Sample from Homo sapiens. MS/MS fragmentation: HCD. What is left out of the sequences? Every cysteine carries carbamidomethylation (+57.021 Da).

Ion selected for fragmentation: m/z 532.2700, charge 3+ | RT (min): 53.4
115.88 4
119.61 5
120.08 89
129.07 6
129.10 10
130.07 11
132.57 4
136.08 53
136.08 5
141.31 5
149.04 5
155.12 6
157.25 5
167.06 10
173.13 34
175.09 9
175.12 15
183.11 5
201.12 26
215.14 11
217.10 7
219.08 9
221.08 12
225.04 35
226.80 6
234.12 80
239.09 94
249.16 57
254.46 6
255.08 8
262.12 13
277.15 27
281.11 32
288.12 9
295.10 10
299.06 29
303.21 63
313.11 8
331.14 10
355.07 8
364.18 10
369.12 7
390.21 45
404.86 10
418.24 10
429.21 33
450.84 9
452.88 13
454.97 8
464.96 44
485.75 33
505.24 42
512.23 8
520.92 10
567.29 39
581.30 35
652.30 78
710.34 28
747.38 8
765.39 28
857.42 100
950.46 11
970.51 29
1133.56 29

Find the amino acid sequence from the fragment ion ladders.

Precursor: m/z 532.2700; charge: 3+; neutral mass: 1593.788 Da.

The y series goes from the C-terminus, and its starting value is water plus a proton (19.018):
y1 175.12: +156.10 = R
y2 303.21: +128.09 = K
y3 418.24: +115.03 = D
y4 581.30: +163.06 = Y
y5 710.34: +129.04 = E
y6 857.42: +147.08 = F
y7 970.51: +113.09 = L/I
y8 1133.56: +163.05 = Y
Interval from the last y ion to the full peptide (MH+): 461.24 = an open gap

That gives [461.24]YLFEYDKR; these steps do not settle the rest. Any L could be I.

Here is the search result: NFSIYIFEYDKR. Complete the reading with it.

- NFSI: calculated 461.227, observed 461.24
Its calculated mass is 1593.783 Da, and the precursor gives 1593.788.

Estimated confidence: 0.99
Matched peaks: 175.12 -> y1, 303.21 -> y2, 418.24 -> y3, 581.30 -> y4, 710.34 -> y5, 857.42 -> y6, 429.21 -> y6 2+, 970.51 -> y7, 485.75 -> y7 2+, 1133.56 -> y8, 567.29 -> y8 2+, 262.12 -> b2, 331.14 -> b3-H2O, 234.12 -> a2, 173.13 -> internal SI-CO, 183.11 -> internal SI-H2O, 201.12 -> internal SI, 249.16 -> internal IY-CO, 277.15 -> internal IY, 364.18 -> internal SIY, 120.08 -> imm. F, 136.08 -> imm. Y